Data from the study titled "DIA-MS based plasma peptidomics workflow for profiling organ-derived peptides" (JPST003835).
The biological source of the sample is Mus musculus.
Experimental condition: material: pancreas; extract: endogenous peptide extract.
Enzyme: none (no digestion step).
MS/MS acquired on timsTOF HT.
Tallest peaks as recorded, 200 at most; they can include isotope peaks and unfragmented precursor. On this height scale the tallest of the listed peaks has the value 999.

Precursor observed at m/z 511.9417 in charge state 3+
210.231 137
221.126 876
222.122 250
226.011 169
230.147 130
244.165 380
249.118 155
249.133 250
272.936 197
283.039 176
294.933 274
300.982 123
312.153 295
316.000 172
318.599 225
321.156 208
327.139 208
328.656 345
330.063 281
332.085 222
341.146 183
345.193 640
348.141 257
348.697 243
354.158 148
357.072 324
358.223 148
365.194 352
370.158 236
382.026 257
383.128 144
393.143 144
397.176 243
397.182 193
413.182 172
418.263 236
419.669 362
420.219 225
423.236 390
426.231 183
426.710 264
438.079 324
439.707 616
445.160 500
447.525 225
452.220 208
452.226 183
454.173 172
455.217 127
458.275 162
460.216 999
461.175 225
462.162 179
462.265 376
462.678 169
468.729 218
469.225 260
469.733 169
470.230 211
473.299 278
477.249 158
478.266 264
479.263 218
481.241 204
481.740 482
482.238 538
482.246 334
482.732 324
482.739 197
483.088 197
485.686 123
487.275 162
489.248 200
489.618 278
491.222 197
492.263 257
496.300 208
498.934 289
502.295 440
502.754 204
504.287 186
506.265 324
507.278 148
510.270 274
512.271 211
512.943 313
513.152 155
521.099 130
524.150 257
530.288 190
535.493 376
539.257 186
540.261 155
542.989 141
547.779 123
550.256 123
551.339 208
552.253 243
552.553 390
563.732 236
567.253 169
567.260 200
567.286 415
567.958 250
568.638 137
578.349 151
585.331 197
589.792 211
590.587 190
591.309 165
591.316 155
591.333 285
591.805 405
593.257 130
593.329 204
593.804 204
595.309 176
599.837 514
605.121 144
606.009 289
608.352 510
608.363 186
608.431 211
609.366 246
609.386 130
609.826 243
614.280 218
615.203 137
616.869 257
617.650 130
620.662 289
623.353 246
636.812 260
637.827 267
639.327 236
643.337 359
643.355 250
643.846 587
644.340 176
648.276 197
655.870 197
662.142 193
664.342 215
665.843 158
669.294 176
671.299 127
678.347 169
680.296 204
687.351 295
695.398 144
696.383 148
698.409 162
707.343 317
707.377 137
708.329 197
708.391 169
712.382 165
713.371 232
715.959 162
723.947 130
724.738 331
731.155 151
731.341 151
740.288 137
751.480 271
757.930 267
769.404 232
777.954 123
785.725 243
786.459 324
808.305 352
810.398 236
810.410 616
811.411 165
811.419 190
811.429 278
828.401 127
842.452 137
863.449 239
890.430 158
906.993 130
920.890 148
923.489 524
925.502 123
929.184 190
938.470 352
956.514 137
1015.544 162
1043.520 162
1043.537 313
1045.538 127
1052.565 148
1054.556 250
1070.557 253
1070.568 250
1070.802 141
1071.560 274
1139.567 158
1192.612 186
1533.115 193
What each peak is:
244.17: y2 +PK
551.34: y5 +GHL
608.35: y6 +G
695.40: y7 +S
810.41: y8 +D
923.49: y9 +L
1070.57: y10 +F
599.84: y11++ +K
643.36: y12++ +S
420.22: b7++
591.33: y6-NH3
678.35: y7-NH3
1052.57: y10-H2O
591.32: y11-NH3++
707.38: b6-NH3
455.22: b8-NH3++
636.81: b12-H2O++
221.13: a2
506.27: precursor-NH3+++
811.41: y8 isotope
811.42: y8 isotope
Proposed sequence: TFSKFLDSGGHLPK, 99%
Modified residues: none | Elemental formula: C71H108N18O20 | Theoretical neutral mass: 1532.7987 Da | Intensity explained: 13% | Backbone bonds with an ion: 9 of 13 | Taxon: Mus musculus | Measured neutral mass: 1532.803 Da | Order not fixed by the main ion series: T1-F2, G10-L12, P13-K14